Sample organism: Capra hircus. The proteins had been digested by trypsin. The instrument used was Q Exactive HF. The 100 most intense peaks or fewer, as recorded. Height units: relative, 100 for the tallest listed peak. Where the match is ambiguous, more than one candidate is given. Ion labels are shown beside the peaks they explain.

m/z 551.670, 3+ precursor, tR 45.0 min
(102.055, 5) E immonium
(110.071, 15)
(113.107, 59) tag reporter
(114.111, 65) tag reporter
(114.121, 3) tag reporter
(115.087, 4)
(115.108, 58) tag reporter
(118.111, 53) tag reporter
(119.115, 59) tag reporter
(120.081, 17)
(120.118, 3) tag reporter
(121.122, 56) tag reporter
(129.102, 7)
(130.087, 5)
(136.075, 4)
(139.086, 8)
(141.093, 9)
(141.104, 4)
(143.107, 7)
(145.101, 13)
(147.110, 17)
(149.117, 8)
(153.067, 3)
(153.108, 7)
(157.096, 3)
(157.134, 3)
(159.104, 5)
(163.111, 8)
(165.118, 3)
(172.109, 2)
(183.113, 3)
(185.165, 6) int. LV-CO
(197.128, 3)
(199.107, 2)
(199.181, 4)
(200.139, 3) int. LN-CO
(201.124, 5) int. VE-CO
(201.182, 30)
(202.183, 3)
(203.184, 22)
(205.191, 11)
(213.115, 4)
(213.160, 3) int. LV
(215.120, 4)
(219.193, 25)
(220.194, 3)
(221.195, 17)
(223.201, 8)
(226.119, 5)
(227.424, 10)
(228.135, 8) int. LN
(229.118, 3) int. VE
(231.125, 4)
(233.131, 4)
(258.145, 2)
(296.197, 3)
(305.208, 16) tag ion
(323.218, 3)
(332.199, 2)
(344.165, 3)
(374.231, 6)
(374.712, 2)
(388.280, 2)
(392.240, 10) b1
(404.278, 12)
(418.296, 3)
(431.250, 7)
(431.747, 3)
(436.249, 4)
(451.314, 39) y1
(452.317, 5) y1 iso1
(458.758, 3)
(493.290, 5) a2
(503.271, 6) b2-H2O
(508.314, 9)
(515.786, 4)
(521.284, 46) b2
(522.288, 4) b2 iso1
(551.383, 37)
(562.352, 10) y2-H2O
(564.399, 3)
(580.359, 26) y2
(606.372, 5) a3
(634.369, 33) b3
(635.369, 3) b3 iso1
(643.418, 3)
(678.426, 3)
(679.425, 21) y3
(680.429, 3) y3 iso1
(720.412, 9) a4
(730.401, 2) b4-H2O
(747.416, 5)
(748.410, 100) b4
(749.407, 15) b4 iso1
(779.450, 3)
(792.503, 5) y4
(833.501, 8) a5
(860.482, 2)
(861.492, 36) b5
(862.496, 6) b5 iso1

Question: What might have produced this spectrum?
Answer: [+304.2054]-SELNLLVEK[+304.2054] [high]

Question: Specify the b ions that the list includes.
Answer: b1, b2, b3, b4 and b5.

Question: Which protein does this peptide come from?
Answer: Microtubule actin crosslinking factor 1 (A0A8C2SJQ8), residues 1096 to 1104; the same sequence is also encoded elsewhere (other genes: 10).